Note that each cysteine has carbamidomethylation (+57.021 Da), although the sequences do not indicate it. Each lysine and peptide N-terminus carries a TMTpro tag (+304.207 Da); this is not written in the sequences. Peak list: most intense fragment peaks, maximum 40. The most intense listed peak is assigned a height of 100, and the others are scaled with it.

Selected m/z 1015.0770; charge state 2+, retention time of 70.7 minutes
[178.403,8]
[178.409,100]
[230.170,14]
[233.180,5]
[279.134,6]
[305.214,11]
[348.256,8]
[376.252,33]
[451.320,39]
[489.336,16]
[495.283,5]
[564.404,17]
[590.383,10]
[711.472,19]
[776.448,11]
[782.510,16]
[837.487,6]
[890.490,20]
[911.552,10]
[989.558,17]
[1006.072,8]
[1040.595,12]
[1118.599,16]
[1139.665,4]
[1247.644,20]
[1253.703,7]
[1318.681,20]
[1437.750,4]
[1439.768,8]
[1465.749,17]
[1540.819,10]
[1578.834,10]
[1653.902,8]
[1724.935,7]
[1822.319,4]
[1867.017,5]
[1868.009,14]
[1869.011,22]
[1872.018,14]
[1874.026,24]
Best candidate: ALTGENVEEAFLK
Reliability: 99%
Next best: none
Mods: only the fixed ones; Chemical formula: C79[13C]14H151N17[15N]4O28; Monoisotopic mass: 2028.1389 Da; Mass error: +0.3 ppm; Matched intensity: 61%; Bonds covered: 11 of 12; Protein: Ras-related protein Rab-4B (RAB4B, P61018); Protein positions: 152-164; Taxon: Homo sapiens; Observed mass: 2028.139 Da; Residues the ladder does not order: G4-E5
Interpreted peaks:
mz,ion
451.320,y1
376.252,b1
890.490,b6
1247.644,b9
1318.681,b10
711.472,y3
989.558,b7
1465.749,b11
564.404,y2
782.510,y4
1118.599,b8
489.336,b2
1040.595,y6
305.214,cleaved tag
776.448,b5
1540.819,y11
911.552,y5
590.383,b3
1578.834,b12
1653.902,y12
1006.072,prec-H2O++
1439.768,y10
348.256,a1
1253.703,y8
1437.750,a11
1139.665,y7

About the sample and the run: The sample originates from Homo sapiens. Experimental condition: strain: HCT116; material: cell lysate; extract: soluble fraction after 48-58 °C heat gradient; multiplexed treatments: water control, O-acetyl-ADP-ribose, ADP-ribose, nicotinamide, NAD, AMP (1 mM each). The protease here was trypsin. Which instrument and fragmentation? Orbitrap Fusion Lumos and HCD.